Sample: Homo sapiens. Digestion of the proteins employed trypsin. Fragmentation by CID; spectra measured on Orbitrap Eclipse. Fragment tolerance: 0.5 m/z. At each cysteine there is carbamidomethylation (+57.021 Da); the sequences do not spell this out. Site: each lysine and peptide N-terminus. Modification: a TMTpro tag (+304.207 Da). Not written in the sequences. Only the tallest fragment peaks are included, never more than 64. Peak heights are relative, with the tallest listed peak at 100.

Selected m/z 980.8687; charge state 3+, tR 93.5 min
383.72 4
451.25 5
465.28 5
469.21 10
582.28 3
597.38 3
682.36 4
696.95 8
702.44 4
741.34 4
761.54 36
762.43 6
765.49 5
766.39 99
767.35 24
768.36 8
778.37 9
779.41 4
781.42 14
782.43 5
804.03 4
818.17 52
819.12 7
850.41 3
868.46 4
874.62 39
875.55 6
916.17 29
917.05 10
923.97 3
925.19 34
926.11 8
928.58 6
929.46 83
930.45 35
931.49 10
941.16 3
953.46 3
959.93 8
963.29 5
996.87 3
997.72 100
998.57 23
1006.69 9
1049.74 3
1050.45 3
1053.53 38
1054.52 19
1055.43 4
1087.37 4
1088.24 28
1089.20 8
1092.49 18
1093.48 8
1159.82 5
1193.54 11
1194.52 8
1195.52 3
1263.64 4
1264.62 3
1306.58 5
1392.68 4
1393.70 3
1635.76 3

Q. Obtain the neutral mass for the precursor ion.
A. From (m/z − 1.00728) × 3 we get 2939.584 Da.

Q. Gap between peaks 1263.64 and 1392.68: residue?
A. Spacing 129.04 -> glutamate (E), residue mass 129.04.

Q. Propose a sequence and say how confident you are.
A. TYLVSGQPLEEIITYYPAM[Oxidation]K (99%)

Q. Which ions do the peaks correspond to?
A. b15-H2O^2 = 997.72, y4 = 766.39, y5 = 929.46, b12^2 = 818.17, b13^2 = 874.62, b7 = 1053.53, b11^2 = 761.54, y5 iso1 = 930.45, b14^2 = 925.19, b14-H2O^2 = 916.17, b16^2 = 1088.24, y4 iso1 = 767.35, b7 iso1 = 1054.52, y6 = 1092.49, b4 = 781.42, y7 = 1193.54, b15^2 = 1006.69, b10^2 = 696.95, y6 iso1 = 1093.48, y7 iso1 = 1194.52, y1 = 451.25, y5^2 = 465.28, b4 iso1 = 782.43, y8 = 1306.58, b5 = 868.46, b9 = 1263.64, b3 = 682.36, y4^2 = 383.72, b10 = 1392.68, b10 iso1 = 1393.70, y7^2 = 597.38, b5-H2O = 850.41, b9 iso1 = 1264.62

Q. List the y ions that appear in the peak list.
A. y1, y4, y5, y6, y7 and y8.